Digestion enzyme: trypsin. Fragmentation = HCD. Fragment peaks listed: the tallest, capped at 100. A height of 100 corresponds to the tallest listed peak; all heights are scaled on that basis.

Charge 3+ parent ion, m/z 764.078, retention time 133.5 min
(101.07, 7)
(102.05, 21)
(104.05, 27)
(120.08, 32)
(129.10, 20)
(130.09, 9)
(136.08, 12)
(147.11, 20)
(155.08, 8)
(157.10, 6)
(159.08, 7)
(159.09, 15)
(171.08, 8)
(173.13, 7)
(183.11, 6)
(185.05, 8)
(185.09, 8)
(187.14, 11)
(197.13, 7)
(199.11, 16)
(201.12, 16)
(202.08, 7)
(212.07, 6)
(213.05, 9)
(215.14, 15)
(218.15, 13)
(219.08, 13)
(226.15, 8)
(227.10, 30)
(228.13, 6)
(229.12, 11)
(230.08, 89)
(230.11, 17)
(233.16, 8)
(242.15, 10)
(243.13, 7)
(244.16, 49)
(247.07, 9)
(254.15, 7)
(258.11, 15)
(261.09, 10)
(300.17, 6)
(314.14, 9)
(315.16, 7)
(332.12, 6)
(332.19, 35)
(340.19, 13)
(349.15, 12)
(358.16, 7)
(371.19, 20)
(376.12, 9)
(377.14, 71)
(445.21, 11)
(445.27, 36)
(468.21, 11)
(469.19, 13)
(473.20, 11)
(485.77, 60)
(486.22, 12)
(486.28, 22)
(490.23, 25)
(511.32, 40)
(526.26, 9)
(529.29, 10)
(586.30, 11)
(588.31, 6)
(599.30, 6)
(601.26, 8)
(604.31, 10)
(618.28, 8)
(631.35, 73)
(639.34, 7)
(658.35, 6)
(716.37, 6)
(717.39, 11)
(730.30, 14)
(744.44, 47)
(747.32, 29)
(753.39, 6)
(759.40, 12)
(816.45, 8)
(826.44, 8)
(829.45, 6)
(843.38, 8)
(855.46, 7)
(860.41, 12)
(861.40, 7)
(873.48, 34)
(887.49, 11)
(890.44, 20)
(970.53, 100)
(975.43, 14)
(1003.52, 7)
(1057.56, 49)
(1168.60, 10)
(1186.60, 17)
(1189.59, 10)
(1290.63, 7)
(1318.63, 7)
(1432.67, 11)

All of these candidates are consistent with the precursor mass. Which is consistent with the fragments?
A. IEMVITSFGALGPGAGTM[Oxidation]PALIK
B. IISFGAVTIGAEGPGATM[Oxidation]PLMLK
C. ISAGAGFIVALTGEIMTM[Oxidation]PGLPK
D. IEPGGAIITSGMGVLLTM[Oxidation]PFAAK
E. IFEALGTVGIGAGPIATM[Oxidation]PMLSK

Answer: C
Matched b and y ion counts: 3 for A, 1 for B, 14 for C, 4 for D and 2 for E.

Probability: 99%
Assignments:
244.16 y2
511.32 y5
120.08 imm(F)
104.05 imm(M)
102.05 imm(E)
129.10 y1-18
890.44 y8
147.11 y1
201.12 b2
759.40 y7
586.30 b7-18
717.39 b8
887.49 b10
1189.59 y11
604.31 b7
130.09 y1-17
826.44 y8-64
816.45 b9
226.15 y2-18
1003.52 y9
254.15 b3-18
173.13 a2
1290.63 y12
183.11 b2-18
658.35 y6
Another precursor seems to contribute: DNFIQEIDMESPEIWLNAK/3 at m/z 764.70, with y2 218.15, b2 230.08, y3 332.19, b3 377.14, y4 445.27, b4 490.23, y5 631.35, y6 744.44, b6 747.32, b7 860.41, y7 873.48, y8 970.53, b8 975.43, y9 1057.56, y10 1186.60, y12 1432.67